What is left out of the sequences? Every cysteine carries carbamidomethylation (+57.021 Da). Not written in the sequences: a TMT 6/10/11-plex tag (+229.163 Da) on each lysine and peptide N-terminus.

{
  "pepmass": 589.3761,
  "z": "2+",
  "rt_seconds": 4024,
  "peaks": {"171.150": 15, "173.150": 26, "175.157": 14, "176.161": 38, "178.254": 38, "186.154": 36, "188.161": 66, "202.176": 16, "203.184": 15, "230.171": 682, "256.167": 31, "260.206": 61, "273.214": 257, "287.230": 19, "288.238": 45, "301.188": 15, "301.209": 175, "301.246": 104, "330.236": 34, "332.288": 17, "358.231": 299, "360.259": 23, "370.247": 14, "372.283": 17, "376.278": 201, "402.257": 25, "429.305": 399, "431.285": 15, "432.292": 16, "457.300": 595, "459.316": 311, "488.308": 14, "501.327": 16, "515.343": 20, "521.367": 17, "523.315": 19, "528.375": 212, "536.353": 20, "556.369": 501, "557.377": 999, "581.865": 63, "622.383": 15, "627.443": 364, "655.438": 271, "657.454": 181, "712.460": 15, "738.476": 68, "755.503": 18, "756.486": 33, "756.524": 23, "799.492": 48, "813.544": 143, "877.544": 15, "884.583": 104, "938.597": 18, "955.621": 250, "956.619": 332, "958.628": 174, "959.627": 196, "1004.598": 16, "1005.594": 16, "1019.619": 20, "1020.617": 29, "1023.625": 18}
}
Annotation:
mz,ion
376.278,y1 +K
523.315,y2 +M(ox)
622.383,y3 +V
877.544,y6 +GVV
301.209,b1 +A
358.231,b2 +G
457.300,b3 +V
556.369,b4 +V
655.438,b5 +V
459.316,y2-CH4SO
657.454,y4-CH4SO
756.524,y5-CH4SO
813.544,y6-CH4SO
738.476,b6-CH4SO
273.214,a1
330.236,a2
429.305,a3
528.375,a4
627.443,a5
557.377,precursor-CH4SO++
256.167,internal GVV
230.171,intact tag
Call: AGVVVM(ox)K
Assignment confidence: 99%
Modifications: oxidation on M6; Formula: C47[13C]8H98N10[15N]2O13S; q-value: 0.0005; Protein: Peptidase M42 family protein (Dhaf_2768, B8FX73); Protein's organism: Desulfitobacterium hafniense; Measured neutral mass: 1176.738 Da

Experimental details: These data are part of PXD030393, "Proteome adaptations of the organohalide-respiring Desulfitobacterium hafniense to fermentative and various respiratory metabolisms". Taxonomy: Desulfitobacterium hafniense DCB-2. Experimental condition: strain: DCB-2; material: cells; extract: OFF-Gel peptide fraction; fraction: 12. Protein cleavage by trypsin. Acquisition: HCD on Orbitrap Fusion Lumos.